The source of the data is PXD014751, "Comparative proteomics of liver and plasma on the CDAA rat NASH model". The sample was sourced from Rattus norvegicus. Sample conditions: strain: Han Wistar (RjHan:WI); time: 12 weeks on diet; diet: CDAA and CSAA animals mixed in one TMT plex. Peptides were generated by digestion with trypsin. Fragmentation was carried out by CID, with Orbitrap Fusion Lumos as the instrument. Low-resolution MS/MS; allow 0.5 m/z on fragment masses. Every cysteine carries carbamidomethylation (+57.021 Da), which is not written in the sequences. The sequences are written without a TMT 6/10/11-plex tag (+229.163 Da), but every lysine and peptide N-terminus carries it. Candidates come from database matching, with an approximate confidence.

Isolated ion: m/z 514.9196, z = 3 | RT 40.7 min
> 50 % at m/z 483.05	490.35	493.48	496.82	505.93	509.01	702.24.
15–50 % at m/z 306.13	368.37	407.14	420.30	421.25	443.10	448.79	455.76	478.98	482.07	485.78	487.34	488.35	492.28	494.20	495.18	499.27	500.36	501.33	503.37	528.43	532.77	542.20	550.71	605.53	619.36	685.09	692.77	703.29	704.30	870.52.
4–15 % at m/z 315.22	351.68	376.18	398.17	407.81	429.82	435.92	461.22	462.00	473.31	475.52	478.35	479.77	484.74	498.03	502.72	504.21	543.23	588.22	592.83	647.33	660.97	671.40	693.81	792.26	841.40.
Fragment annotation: y2 = 306.13; y5^2 = 351.68; y6^2 = 420.30; y3 = 443.10; y7^2 = 448.79; y8^2 = 499.27; b7^2 = 501.33; prec-H2O^3 = 509.01; y4 = 542.20; y4 isotope = 543.23; b8^2 = 550.71; b9^2 or a4 = 619.36; b4 = 647.33; y5 = 702.24; y5 isotope = 703.29; b5 = 704.30; b6 = 841.40
Interpretation: QSTTGHCVHMR
ID confidence: secure
Close rivals: none
Modified residues: only the fixed ones
Theoretical neutral mass: 1541.7394 Da
Error: -1.6 ppm
Explained intensity: 30%